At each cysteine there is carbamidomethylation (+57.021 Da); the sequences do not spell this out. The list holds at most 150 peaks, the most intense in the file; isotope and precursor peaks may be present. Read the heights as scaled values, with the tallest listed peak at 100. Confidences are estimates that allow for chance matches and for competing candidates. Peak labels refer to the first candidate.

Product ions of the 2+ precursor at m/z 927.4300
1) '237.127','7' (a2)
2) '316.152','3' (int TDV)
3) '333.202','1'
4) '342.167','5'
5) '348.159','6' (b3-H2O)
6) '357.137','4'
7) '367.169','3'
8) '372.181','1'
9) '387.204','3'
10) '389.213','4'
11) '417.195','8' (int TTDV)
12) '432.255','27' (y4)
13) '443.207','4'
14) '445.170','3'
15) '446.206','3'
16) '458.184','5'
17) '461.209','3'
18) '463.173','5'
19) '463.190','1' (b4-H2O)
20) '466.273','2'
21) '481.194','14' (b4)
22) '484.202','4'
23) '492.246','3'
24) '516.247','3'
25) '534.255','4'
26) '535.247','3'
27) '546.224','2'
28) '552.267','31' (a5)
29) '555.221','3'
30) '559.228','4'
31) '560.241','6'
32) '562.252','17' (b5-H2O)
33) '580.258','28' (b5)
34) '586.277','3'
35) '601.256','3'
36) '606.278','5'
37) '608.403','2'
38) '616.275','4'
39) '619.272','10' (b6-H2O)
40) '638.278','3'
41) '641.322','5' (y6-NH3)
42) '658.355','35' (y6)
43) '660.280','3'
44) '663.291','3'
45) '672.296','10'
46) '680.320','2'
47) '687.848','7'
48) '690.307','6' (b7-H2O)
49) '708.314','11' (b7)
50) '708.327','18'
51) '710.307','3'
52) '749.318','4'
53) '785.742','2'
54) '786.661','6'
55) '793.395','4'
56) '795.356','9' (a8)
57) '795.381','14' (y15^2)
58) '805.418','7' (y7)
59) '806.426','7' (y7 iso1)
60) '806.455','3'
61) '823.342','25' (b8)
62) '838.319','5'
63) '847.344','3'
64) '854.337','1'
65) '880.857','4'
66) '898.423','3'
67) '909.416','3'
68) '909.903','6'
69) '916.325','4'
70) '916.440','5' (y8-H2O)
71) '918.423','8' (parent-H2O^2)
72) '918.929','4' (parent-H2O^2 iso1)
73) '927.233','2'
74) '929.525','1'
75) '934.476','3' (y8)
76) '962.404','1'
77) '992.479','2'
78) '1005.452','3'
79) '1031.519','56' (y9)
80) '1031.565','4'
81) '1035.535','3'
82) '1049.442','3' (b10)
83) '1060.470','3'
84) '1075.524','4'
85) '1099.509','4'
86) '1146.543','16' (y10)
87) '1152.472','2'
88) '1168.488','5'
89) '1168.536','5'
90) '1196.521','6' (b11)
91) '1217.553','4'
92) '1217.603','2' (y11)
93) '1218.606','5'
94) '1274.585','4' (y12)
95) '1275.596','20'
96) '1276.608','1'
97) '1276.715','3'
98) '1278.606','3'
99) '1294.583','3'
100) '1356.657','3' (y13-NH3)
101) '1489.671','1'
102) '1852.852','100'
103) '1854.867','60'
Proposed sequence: YTTDVGADPEFPEVSAR (near certain)
Molecular formula: C81H120N20O30
Mass error: -1.3 ppm
Share of listed intensity explained: 47%
Bond coverage: 10 of 16
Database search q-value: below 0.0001
Protein's organism: Brucella abortus
Observed mass: 1852.845 Da
Order not fixed by the main ion series: Y1-T2, T3-D4, P12-E13, V14-R17

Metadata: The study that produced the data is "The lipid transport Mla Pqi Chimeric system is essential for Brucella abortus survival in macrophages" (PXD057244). The biological source of the sample is Brucella abortus. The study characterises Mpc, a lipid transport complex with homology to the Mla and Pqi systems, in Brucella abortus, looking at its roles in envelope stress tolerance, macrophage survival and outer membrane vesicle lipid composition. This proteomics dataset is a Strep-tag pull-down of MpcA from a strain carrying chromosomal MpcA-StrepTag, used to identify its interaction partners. Recorded for this sample: material: cell lysate; extract: Strep-tag affinity pull-down of MpcA (MagStrep XT beads). Proteins were subjected to digestion with trypsin. Mass spectrometer used: timsTOF Pro.